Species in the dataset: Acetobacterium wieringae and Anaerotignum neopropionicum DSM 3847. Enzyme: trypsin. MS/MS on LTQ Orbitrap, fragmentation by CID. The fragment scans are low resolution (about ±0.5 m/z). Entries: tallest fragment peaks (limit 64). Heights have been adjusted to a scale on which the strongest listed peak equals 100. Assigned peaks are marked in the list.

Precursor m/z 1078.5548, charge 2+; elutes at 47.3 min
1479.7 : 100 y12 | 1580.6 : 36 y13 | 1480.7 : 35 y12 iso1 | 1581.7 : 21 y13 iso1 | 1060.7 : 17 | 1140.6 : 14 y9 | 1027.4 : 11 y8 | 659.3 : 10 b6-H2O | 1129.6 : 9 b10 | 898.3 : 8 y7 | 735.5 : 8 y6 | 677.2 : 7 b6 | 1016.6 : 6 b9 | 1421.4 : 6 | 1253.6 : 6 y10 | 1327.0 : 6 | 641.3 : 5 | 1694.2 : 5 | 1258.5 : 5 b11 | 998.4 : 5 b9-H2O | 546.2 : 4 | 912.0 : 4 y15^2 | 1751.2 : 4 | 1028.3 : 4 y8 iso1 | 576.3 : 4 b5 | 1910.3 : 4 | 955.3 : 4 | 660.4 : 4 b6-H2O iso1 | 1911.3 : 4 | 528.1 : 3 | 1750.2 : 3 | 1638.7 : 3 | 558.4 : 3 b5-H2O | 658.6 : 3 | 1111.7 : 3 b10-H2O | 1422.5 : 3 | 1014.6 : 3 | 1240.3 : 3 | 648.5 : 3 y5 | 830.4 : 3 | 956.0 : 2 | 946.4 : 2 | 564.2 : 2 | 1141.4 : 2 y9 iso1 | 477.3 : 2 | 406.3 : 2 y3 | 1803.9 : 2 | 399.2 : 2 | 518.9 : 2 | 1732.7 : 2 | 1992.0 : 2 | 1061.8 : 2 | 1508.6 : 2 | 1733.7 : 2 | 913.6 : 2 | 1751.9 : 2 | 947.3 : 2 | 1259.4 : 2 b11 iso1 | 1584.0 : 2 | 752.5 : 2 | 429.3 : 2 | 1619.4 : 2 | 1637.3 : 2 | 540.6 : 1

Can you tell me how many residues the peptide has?
18 residues.

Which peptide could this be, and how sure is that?
- VFSEITPEIIEYSELC[Carbamidomethyl]VK - 90%